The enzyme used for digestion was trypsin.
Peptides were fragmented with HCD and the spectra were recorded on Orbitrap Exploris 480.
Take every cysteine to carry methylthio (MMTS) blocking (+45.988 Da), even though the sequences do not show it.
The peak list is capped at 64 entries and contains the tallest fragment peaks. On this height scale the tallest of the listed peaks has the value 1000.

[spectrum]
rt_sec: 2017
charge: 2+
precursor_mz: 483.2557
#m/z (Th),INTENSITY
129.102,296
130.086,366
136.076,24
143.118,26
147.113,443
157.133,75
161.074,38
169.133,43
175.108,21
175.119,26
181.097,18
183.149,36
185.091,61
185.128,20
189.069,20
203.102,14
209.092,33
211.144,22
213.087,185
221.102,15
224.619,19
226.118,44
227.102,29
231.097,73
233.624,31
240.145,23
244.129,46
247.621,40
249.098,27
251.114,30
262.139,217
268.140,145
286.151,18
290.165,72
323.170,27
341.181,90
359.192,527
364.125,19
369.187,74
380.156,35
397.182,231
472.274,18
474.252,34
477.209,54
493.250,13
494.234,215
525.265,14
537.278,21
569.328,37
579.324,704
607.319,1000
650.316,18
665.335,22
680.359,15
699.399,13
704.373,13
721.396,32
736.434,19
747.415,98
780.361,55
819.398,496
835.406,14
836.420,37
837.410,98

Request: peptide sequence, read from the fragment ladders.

With m/z 483.2557 and charge 2+, the precursor has a neutral mass of 964.497 Da.

y-ion ladder, read starting at the C-terminus, from H2O plus a proton (19.018):
y1 147.113: +128.095 = K
y2 262.139: +115.026 = D
y3 359.192: +97.053 = P
y4 472.274: +113.082 = L/I
y5 569.328: +97.054 = P
Subtracting the last y ion from MH+: 396.18 = a gap, left open

With a proton (1.007) as the starting point, the b ladder from the N-terminus reads:
b? 268.140: +267.133 = a gap, left open
b? 397.182: +129.042 = E
b? 494.234: +97.052 = P
b? 607.319: +113.085 = L/I
b? 704.373: +97.054 = P
b? 819.398: +115.025 = D
Subtracting water and the last b ion from MH+: 128.10 = K

Together the steps give (267.133 Da)EPLPDK, with each open stretch written as its mass. Any L could be I.

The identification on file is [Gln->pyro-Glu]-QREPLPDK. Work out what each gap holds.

- [Gln->pyro-Glu]-QR: calculated 267.133, observed 267.133
The whole peptide comes to 964.498 Da, against 964.497 measured.

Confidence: very high
Matched peaks: 607.319 b5, 579.324 a5, 359.192 y3, 819.398 b7, 147.113 y1, 130.086 y1-NH3, 129.102 y1-H2O, 397.182 b3, 262.139 y2, 494.234 b4, 213.087 internal PD, 268.140 b2, 341.181 y3-H2O, 369.187 a3, 185.091 internal PD-CO, 477.209 b4-NH3, 244.129 y2-H2O, 247.621 b4^2+, 569.328 y5, 183.149 internal PL-CO, 380.156 b3-NH3, 474.252 prec-H2O^2+, 209.092 internal EP-H2O, 251.114 b2-NH3, 227.102 internal EP, 240.145 a2, 211.144 internal PL, 472.274 y4, 286.151 internal RE, 680.359 y6-H2O, 704.373 b6